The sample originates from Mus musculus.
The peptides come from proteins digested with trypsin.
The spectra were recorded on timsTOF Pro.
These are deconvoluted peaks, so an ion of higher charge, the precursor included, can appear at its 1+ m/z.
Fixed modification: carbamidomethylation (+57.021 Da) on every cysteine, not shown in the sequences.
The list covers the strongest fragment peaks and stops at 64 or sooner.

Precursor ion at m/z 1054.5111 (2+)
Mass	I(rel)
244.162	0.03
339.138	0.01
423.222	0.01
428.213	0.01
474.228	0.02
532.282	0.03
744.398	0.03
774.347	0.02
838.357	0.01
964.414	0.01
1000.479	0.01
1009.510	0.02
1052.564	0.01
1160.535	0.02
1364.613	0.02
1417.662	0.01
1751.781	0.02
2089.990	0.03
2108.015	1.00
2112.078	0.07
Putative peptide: RFLDGDEMTLADCNLLPK
Match confidence: very likely
From protein: Chloride intracellular channel protein 4 (Clic4, Q9QYB1)
Precursor neutral mass: 2107.008 Da
Fragment assignments:
* 244.162 = y2+
* 744.398 = y6+
* 532.282 = b4+
* 964.414 = b8+
* 1364.613 = b12+
* 1751.781 = b15+
* 1160.535 = b10-H2O+